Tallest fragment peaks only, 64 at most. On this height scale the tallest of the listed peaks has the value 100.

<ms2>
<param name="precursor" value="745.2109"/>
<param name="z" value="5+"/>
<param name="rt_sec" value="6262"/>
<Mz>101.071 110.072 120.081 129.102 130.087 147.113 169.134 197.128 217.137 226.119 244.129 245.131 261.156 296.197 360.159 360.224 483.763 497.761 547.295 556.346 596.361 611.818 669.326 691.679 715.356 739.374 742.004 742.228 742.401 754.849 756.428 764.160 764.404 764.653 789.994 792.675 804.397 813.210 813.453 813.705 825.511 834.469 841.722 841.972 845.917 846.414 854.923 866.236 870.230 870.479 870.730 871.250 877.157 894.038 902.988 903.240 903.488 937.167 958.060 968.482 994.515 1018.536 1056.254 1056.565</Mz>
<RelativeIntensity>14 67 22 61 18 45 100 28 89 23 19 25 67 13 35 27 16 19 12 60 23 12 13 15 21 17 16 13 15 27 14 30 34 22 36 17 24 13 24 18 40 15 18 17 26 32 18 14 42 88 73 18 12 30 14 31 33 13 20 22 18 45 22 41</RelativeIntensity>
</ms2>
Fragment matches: 169.13 is internal PV-CO | 217.14 is a2 | 110.07 is immonium H | 261.16 is y2 | 129.10 is y1-H2O | 556.35 is y5 | 1018.54 is b28+++ | 147.11 is y1 | 825.51 is y16++ | 789.99 is y15++ | 360.16 is b3 | 846.41 is b15-NH3++ | 894.04 is y17++ | 197.13 is internal PV | 360.22 is y3 | 845.92 is b15-H2O++ | 245.13 is b2 | 804.40 is b14++ | 596.36 is y17+++ | 968.48 is b17++ | 715.36 is b19+++ | 958.06 is y18++ | 497.76 is b8++ | 244.13 is y2-NH3 | 130.09 is y1-NH3 | 854.92 is b15++ | 994.52 is b8 | 691.68 is b18+++ | 101.07 is immonium Q | 296.20 is internal PVV | 669.33 is b11++ | 547.30 is b9++ | 877.16 is y25+++ | 611.82 is b10++
Match: LMDLLDRHVEDGNVTVQHAALSALRNLAIPVVNK (99%)
Intensity explained: 59%
Bond coverage: 17 of 33
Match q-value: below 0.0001

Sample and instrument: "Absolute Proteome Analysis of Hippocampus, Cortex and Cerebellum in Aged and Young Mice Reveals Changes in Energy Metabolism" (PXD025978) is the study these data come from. The sample was sourced from Mus musculus. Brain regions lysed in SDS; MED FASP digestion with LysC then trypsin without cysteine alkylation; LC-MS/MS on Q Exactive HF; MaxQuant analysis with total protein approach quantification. Recorded for this sample: strain: C57BL/10J; extract: SDS lysate, MED FASP LysC and trypsin digest. Proteins were cut into peptides with trypsin. Mass spectrometer: Q Exactive HF. Fragmentation method: HCD.